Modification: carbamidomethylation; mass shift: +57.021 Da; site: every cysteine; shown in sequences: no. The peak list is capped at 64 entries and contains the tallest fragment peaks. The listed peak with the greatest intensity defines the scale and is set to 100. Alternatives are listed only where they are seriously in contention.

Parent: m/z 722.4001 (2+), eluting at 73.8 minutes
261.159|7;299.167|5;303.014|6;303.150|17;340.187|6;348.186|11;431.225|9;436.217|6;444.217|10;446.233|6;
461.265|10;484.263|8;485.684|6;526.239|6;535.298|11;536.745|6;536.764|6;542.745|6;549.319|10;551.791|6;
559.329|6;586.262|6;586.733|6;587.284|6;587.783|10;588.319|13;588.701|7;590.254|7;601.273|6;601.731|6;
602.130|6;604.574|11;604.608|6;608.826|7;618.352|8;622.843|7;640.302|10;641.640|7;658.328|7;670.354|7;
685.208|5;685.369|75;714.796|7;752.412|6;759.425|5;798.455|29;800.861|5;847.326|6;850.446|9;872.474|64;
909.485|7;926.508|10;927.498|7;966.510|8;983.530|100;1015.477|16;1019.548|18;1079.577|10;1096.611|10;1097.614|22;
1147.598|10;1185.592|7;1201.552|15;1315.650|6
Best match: SLFIGQIPNIWR 99%
Molecular formula: C69H106N18O16
Precursor error: -12.3 ppm
Cleavages seen: 6 of 11
Fragment annotation: IGQ internal = 299.167 | b3 = 348.186 | FIGQ internal = 446.233 | b4 = 461.265 | y4 = 588.319 | y5 = 685.369 | b7 = 759.425 | y6 = 798.455 | y7-NH3 = 909.485 | y7 = 926.508 | y8-NH3 = 966.510 | y8 = 983.530 | y9-NH3 = 1079.577 | y9 = 1096.611

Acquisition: Recorded for this sample: organism: Macaca fascicularis; material: sperm. Digestion: trypsin. Data acquired on timsTOF Pro.